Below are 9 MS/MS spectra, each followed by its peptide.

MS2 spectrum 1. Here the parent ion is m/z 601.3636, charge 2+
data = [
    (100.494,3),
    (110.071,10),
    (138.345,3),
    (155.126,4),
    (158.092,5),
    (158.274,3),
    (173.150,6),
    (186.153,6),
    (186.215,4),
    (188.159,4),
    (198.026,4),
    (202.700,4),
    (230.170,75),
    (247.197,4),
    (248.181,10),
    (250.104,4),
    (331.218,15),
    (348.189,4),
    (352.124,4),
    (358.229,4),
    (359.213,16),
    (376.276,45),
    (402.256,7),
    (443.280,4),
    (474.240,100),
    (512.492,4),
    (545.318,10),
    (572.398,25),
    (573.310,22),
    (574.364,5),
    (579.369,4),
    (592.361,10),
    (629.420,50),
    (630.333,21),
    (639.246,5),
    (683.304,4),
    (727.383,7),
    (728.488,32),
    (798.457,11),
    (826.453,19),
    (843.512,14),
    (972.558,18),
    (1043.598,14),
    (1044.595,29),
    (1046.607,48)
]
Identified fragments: 376.276 y1, 572.398 y3, 629.420 y4, 728.488 y5, 843.512 y6, 359.213 b1, 474.240 b2, 573.310 b3, 630.333 b4, 727.383 b5, 826.453 b6, 331.218 a1, 545.318 a3, 798.457 a6, 592.361 precursor-H2O++, 230.170 tag ion
Peptide: [TMT6plex]-EDVGPVK[TMT6plex] (confident, 99%)
PTMs: a TMT 6/10/11-plex tag on the N-terminus and a TMT 6/10/11-plex tag on K7
Cleavages seen: 6 of 6
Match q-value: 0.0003

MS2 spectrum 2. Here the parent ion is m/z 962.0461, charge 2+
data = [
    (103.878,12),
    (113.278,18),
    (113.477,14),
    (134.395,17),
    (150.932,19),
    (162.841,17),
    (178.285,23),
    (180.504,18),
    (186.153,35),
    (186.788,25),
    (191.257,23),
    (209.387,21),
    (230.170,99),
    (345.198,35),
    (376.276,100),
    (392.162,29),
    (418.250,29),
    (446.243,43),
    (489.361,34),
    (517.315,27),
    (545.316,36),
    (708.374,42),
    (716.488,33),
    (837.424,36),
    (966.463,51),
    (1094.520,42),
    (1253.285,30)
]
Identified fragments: 376.276 y1, 489.361 y2, 716.488 y4, 345.198 b1, 446.243 b2, 545.316 b3, 708.374 b4, 837.424 b5, 966.463 b6, 1094.520 b7, 418.250 a2, 517.315 a3, 230.170 tag ion
Peptide: [TMT6plex]-DTVYEEQINILK[TMT6plex] (confident, 99%)
PTMs: a TMT 6/10/11-plex tag on the N-terminus and a TMT 6/10/11-plex tag on K12
Cleavages seen: 10 of 11
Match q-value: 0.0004

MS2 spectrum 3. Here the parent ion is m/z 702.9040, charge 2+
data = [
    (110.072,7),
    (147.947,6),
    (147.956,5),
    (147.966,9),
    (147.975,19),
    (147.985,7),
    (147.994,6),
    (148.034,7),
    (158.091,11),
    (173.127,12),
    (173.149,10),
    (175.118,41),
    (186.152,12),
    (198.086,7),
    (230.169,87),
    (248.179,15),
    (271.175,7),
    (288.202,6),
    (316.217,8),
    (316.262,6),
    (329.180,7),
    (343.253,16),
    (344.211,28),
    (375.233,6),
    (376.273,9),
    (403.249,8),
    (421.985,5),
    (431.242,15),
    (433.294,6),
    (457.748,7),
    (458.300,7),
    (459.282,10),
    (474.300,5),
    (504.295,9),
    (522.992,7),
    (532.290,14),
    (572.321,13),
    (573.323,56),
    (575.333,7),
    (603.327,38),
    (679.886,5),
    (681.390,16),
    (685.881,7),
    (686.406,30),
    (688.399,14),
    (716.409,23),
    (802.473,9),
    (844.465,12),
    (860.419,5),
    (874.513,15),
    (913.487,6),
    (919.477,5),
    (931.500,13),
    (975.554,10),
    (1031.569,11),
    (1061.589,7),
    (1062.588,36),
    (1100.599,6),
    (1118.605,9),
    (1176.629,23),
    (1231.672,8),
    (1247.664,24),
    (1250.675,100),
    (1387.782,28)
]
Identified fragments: 175.118 y1, 288.202 y2, 375.233 y3, 474.300 y4, 802.473 y7, 1061.589 y10, 344.211 b1, 431.242 b2, 532.290 b3, 603.327 b4, 716.409 b5, 844.465 b6, 931.500 b7, 158.091 y1-NH3, 271.175 y2-NH3, 913.487 b7-H2O, 316.217 a1, 403.249 a2, 504.295 a3, 575.333 a4, 329.180 internal-LQS, 230.169 tag ion
Peptide: [TMT6plex]-NSTALQSVSLR (confident, 99%)
PTMs: a TMT 6/10/11-plex tag on the N-terminus
Cleavages seen: 10 of 10
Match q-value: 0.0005

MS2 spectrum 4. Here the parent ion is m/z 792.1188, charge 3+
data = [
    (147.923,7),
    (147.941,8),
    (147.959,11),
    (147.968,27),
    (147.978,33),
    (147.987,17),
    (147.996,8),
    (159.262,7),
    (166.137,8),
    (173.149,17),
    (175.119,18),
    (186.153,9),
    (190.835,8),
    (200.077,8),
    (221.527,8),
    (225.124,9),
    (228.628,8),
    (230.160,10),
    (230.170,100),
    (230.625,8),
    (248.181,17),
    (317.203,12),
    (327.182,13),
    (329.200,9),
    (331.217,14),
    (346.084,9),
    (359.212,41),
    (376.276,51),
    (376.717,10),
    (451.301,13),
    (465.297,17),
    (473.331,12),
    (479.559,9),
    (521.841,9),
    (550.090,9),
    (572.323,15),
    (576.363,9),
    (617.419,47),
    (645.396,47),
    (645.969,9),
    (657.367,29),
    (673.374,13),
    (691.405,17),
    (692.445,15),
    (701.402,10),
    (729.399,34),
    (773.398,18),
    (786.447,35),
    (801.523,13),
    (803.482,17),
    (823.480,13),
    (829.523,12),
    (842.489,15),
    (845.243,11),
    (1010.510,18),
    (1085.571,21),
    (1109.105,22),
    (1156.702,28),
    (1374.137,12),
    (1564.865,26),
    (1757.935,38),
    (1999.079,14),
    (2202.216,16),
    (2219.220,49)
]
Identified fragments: 376.276 y1, 617.419 y3, 803.482 y5, 645.396 y7++, 823.480 y10++, 359.212 b1, 729.399 b4, 842.489 b5, 1085.571 b7, 786.447 b9++, 1757.935 b11, 1999.079 b13, 331.217 a1, 701.402 a4, 673.374 internal-DEK[TMT6plex]A, 230.170 tag ion
Peptide: [TMT6plex]-ELQELQDEK[TMT6plex]ADLQK[TMT6plex] (confident, 99%)
PTMs: a TMT 6/10/11-plex tag on the N-terminus, a TMT 6/10/11-plex tag on K9 and a TMT 6/10/11-plex tag on K14
Cleavages seen: 7 of 13
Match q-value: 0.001

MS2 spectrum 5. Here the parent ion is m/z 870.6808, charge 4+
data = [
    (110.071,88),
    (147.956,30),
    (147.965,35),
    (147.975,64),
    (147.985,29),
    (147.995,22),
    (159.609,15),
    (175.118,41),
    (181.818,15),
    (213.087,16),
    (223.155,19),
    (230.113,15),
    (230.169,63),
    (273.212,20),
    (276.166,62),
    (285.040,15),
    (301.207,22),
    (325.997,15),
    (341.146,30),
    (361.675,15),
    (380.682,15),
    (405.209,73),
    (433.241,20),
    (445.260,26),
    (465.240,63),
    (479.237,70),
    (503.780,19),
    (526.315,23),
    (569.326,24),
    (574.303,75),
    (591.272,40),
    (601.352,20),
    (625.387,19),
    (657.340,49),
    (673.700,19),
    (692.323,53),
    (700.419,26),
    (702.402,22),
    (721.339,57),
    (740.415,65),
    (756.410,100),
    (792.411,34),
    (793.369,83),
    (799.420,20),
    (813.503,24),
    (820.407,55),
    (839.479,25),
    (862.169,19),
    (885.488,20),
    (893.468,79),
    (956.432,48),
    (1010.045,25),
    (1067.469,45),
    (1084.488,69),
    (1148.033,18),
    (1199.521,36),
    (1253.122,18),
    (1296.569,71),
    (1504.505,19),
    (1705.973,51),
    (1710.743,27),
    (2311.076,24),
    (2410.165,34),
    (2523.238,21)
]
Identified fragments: 175.118 y1, 276.166 y2, 405.209 y3, 591.272 y5, 692.323 y6, 793.369 y7, 956.432 y8, 1084.488 y9, 1199.521 y10, 1296.569 y11, 1710.743 y15, 2311.076 y18, 2410.165 y19, 2523.238 y20, 445.260 b2, 574.303 b3, 721.339 b4, 820.407 b5, 479.237 b6++, 885.488 b11++, 1067.469 y9-NH3, 1253.122 y20-H2O++, 657.340 b4-CH4SO, 756.410 b5-CH4SO, 893.468 b6-CH4SO, 1705.973 b11-CH4SO, 792.411 a5, 213.087 internal-PD, 341.146 internal-PDQ, 601.352 internal-NK[TMT6plex]E, 700.419 internal-VNK[TMT6plex]E, 110.071 imm H, 230.169 tag ion
Peptide: [TMT6plex]-SQEM[Oxidation]VHLVNK[TMT6plex]EPSETPDQYTTADETR (confident, 99%)
PTMs: a TMT 6/10/11-plex tag on the N-terminus, oxidation on M4 and a TMT 6/10/11-plex tag on K10
Cleavages seen: 18 of 25
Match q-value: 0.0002

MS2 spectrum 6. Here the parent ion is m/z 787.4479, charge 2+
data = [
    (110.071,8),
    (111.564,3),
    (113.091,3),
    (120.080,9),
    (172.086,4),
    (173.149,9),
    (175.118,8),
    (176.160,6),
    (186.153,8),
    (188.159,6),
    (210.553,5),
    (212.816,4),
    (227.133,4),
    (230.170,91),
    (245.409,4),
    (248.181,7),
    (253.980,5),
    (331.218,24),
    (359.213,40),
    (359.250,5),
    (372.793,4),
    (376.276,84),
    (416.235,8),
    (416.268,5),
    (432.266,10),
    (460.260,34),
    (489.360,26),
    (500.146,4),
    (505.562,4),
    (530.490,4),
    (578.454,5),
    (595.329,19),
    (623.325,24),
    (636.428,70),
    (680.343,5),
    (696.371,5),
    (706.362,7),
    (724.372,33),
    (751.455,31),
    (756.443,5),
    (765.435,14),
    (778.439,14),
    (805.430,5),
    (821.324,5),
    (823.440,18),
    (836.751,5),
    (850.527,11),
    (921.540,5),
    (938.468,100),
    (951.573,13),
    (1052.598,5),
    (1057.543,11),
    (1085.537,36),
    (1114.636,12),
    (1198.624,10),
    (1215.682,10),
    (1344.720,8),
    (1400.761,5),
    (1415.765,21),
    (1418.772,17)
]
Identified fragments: 376.276 y1, 489.360 y2, 636.428 y3, 751.455 y4, 850.527 y5, 951.573 y6, 1114.636 y7, 1215.682 y8, 359.213 b1, 460.260 b2, 623.325 b3, 724.372 b4, 823.440 b5, 938.468 b6, 1085.537 b7, 1198.624 b8, 359.250 y1-NH3, 706.362 b4-H2O, 805.430 b5-H2O, 331.218 a1, 432.266 a2, 595.329 a3, 1057.543 a7, 778.439 precursor-H2O++, 120.080 imm F, 230.170 tag ion
Peptide: [TMT6plex]-ETYTVDFIK[TMT6plex] (confident, 99%)
PTMs: a TMT 6/10/11-plex tag on the N-terminus and a TMT 6/10/11-plex tag on K9
Cleavages seen: 8 of 8
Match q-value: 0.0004

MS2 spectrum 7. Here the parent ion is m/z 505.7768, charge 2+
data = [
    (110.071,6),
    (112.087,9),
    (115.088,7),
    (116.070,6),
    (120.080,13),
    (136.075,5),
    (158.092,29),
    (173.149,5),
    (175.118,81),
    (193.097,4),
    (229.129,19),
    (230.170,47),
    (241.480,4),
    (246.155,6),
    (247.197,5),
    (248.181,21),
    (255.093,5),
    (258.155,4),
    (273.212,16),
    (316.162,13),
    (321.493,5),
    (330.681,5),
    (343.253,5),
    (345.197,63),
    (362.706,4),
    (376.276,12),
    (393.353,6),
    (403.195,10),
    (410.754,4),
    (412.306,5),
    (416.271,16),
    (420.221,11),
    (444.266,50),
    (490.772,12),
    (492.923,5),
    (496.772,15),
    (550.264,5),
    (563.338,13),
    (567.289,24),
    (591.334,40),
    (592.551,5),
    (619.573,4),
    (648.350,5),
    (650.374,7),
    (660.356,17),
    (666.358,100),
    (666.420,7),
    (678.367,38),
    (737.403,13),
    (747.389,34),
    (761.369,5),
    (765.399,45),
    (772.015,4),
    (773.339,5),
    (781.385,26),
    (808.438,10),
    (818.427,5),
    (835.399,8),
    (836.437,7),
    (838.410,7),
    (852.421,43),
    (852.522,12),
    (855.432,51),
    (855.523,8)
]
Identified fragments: 175.118 y1, 246.155 y2, 420.221 y4, 567.289 y5, 666.358 y6, 345.197 b1, 444.266 b2, 591.334 b3, 678.367 b4, 765.399 b5, 836.437 b6, 158.092 y1-NH3, 229.129 y2-NH3, 316.162 y3-NH3, 403.195 y4-NH3, 550.264 y5-NH3, 648.350 y6-H2O, 660.356 b4-H2O, 747.389 b5-H2O, 818.427 b6-H2O, 416.271 a2, 563.338 a3, 650.374 a4, 737.403 a5, 808.438 a6, 496.772 precursor-H2O++, 112.087 imm R-NH3, 120.080 imm F, 230.170 tag ion
Peptide: [TMT6plex]-DVFSSAR (confident, 99%)
PTMs: a TMT 6/10/11-plex tag on the N-terminus
Cleavages seen: 6 of 6
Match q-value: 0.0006

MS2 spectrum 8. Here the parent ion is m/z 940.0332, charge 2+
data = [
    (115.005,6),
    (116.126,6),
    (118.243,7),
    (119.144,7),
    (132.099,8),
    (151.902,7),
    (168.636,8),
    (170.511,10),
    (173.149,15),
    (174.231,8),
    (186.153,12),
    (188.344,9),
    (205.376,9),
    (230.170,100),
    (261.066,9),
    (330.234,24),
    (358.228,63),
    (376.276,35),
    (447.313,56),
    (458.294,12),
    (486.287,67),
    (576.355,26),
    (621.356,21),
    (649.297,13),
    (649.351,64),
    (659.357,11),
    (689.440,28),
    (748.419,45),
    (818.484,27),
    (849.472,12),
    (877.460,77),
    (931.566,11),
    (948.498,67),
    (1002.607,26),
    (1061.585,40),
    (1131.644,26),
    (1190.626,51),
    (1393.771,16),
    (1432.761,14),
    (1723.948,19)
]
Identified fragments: 376.276 y1, 447.313 y2, 576.355 y3, 689.440 y4, 818.484 y5, 931.566 y6, 1002.607 y7, 1131.644 y8, 1393.771 y10, 358.228 b1, 486.287 b2, 649.351 b3, 748.419 b4, 877.460 b5, 948.498 b6, 1061.585 b7, 1190.626 b8, 1432.761 b10, 330.234 a1, 458.294 a2, 621.356 a3, 849.472 a5, 230.170 tag ion
Peptide: [TMT6plex]-QQYVEAIELEAK[TMT6plex] (confident, 99%)
PTMs: a TMT 6/10/11-plex tag on the N-terminus and a TMT 6/10/11-plex tag on K12
Cleavages seen: 11 of 11
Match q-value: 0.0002

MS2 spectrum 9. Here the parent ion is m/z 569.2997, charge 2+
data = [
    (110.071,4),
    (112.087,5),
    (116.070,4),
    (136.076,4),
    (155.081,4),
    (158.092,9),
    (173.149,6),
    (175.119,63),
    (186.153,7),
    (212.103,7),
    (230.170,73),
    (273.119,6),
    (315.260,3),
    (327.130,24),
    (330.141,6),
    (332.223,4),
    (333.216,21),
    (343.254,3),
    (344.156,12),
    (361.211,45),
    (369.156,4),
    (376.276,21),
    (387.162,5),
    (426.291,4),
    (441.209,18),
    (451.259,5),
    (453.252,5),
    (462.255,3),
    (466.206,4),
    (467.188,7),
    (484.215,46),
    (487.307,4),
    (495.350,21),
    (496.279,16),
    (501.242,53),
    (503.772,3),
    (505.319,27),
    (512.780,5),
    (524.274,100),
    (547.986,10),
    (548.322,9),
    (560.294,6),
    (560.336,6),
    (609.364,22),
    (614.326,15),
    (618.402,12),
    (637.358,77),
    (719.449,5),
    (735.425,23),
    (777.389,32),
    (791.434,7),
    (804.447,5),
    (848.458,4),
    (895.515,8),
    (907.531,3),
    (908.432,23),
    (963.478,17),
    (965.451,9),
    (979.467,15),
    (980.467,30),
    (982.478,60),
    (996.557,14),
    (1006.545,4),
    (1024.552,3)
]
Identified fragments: 175.119 y1, 501.242 y5, 614.326 y6, 777.389 y7, 361.211 b1, 524.274 b2, 637.358 b3, 791.434 b5, 848.458 b6, 963.478 b7, 158.092 y1-NH3, 273.119 y2-NH3, 330.141 y3-NH3, 387.162 y4-NH3, 484.215 y5-NH3, 333.216 a1, 496.279 a2, 609.364 a3, 560.294 precursor-H2O++, 155.081 internal-PG, 212.103 internal-PGG, 327.130 internal-PGGD, 112.087 imm R-NH3, 136.076 imm Y, 230.170 tag ion
Peptide: [TMT6plex]-MYIPGGDR (confident, 99%)
PTMs: a TMT 6/10/11-plex tag on the N-terminus
Cleavages seen: 6 of 7
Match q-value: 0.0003

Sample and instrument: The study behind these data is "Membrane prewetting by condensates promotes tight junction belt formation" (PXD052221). Species of origin: Canis lupus familiaris. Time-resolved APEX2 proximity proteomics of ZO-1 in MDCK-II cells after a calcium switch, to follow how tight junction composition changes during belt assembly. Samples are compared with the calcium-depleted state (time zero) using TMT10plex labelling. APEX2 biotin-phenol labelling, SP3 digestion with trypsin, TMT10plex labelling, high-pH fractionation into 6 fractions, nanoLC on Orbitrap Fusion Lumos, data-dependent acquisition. Enzymatic digestion was performed using trypsin. The mass spectrometer used for acquisition was Orbitrap Fusion Lumos.